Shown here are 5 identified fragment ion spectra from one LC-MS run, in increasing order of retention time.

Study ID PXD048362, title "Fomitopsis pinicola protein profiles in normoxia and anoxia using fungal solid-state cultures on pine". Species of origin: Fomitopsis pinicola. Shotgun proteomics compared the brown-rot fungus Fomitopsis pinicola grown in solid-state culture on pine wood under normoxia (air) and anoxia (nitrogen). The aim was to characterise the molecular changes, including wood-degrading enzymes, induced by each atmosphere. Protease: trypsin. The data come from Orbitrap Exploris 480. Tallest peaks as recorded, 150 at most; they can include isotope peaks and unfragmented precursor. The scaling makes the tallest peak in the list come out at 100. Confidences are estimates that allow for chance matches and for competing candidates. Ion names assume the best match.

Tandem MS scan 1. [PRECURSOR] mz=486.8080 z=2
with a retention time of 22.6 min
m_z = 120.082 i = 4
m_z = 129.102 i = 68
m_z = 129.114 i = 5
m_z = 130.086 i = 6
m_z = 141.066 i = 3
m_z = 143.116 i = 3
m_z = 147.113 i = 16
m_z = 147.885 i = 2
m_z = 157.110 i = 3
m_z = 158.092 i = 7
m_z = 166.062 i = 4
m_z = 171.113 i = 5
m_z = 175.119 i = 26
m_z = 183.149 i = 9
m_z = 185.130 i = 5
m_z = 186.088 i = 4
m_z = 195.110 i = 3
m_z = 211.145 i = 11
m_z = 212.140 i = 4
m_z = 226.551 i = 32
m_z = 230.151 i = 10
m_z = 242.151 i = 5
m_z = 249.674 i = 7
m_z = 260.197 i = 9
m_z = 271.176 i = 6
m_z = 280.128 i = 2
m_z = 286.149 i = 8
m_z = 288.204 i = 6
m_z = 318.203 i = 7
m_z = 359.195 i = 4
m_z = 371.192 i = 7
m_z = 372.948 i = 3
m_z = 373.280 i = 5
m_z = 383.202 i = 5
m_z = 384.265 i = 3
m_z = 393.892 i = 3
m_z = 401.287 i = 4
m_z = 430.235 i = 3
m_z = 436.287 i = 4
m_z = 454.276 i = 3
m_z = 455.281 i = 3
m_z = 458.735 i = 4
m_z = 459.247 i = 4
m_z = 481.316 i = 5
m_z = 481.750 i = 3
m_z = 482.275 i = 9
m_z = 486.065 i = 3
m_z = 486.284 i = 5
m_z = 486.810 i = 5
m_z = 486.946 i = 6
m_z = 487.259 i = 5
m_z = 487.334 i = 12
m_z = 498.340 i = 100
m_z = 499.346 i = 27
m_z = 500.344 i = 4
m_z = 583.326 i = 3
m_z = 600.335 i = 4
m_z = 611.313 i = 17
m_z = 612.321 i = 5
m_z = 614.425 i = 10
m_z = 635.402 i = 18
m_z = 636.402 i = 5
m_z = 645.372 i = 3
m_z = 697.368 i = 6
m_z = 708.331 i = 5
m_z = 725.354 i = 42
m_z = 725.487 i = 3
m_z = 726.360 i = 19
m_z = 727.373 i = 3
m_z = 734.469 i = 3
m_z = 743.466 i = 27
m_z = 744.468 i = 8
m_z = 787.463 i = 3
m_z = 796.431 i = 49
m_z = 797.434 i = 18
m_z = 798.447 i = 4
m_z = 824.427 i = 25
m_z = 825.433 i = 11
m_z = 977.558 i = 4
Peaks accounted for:
y1-H2O 129.10
y7 743.47
y1 147.11
y6 614.43
b2 230.15
y2 260.20
y7 iso1 744.47
y1-NH3 130.09
parent^2+ 486.81
y3 373.28
y8^2+ 436.29
b2-H2O 212.14
b3 359.20
b6 600.34
b4 430.24
Putative IDs:
1. TKEAVALLK (prob. 90%)
Precursor error: -0.1 ppm
Explained intensity: 22%
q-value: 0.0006
Precursor neutral mass: 971.601 Da
Likely interfering peptide: REPVENVHPIIR/3 at m/z 486.94, with y1 175.12, b2 286.15, y2 288.20, b3 383.20, y3 401.29, b4 482.28, y4 498.34, b5 611.31, y5 635.40, b6 725.35, y6 734.47, b7 824.43, y8 977.56

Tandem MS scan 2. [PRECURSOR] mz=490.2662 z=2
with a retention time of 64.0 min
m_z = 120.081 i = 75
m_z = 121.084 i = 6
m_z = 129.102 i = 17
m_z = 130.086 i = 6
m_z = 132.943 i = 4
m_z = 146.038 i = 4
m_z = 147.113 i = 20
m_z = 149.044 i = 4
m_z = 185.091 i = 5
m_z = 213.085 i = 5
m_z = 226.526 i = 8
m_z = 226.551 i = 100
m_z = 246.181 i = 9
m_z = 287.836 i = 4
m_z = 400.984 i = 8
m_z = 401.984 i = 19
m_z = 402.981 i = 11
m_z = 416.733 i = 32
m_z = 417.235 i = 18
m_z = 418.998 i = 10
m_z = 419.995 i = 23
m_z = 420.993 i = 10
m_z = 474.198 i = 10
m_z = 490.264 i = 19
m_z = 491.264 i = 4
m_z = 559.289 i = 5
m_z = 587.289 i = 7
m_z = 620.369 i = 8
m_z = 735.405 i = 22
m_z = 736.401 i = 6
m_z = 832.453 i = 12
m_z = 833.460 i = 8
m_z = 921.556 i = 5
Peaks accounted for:
imm F 120.08
y7^2+ 416.73
y6 735.41
y1 147.11
parent^2+ 490.26
y7^2+ iso1 417.24
y1-H2O 129.10
y7 832.45
b4 474.20
y2 246.18
y5 620.37
y7 iso1 833.46
imm F iso1 121.08
y6 iso1 736.40
y1-NH3 130.09
int. PD-CO 185.09
int. PD 213.09
Putative IDs:
1. FPDNFLVK (prob. 99%)
Precursor error: +0.4 ppm
Explained intensity: 55%
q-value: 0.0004
Precursor neutral mass: 978.518 Da

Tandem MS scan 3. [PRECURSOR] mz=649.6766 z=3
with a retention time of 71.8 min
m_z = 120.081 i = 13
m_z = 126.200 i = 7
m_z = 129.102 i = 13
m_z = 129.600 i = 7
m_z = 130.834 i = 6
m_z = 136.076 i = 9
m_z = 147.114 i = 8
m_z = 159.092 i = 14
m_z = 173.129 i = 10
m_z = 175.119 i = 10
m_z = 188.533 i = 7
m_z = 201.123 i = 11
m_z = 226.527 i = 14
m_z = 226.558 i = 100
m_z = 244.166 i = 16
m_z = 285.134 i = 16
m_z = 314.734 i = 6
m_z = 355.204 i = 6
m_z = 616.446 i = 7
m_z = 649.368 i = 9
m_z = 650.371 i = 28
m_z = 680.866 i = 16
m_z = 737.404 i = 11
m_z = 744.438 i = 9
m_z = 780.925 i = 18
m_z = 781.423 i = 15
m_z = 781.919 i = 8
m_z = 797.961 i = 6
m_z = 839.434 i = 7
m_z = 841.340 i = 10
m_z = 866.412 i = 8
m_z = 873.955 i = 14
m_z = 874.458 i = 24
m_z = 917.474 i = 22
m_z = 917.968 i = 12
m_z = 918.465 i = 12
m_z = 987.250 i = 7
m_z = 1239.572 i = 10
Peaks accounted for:
y16^2+ iso1 874.46
y17^2+ 917.47
y14^2+ 780.93
a3 244.17
y12^2+ 680.87
y14^2+ iso1 781.42
y16^2+ 873.96
y17^2+ iso2 918.47
y17^2+ iso1 917.97
b2 201.12
y13^2+ 737.40
a2 173.13
y1 175.12
y6 744.44
y14^2+ iso2 781.92
Putative IDs:
1. LSADSLTASELDSLVNRR (prob. 90%)
Precursor error: +0.6 ppm
Explained intensity: 40%
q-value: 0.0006
Precursor neutral mass: 1946.008 Da

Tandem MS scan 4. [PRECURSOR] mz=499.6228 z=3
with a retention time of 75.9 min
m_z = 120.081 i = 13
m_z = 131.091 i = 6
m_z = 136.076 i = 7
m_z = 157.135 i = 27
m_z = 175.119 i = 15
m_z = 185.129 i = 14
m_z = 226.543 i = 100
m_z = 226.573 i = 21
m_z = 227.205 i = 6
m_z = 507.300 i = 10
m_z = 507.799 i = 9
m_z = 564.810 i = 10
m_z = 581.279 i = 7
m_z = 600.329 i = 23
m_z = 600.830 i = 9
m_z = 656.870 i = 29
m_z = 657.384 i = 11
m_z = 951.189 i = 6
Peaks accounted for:
y12^2+ 656.87
a2 157.14
y11^2+ 600.33
y1 175.12
b2 185.13
y10^2+ 564.81
y9^2+ 507.30
y11^2+ iso1 600.83
y9^2+ iso1 507.80
Putative IDs:
1. AILADAINLVRGDR (prob. 90%)
Precursor error: -0.3 ppm
Explained intensity: 45%
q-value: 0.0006
Precursor neutral mass: 1495.847 Da

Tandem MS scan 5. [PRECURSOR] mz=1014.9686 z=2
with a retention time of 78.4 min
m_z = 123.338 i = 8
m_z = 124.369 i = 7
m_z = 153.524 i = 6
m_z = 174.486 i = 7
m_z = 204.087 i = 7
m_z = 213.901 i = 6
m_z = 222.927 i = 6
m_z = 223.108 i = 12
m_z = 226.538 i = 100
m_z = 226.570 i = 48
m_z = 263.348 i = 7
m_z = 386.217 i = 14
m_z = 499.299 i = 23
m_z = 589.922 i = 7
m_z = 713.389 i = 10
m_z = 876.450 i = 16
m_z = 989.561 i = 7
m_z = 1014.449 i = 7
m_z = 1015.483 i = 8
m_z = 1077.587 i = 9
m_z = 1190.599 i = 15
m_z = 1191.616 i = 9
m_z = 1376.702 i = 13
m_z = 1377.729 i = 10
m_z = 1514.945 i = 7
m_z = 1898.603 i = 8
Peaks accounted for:
y4 499.30
y7 876.45
y10 1190.60
y3 386.22
y11 1376.70
a2 223.11
y6 713.39
y8 989.56
Putative IDs:
1. SYSGEEWNSLYVDLPNR (prob. 90%)
Precursor error: +0.1 ppm
Explained intensity: 29%
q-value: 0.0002
Precursor neutral mass: 2027.923 Da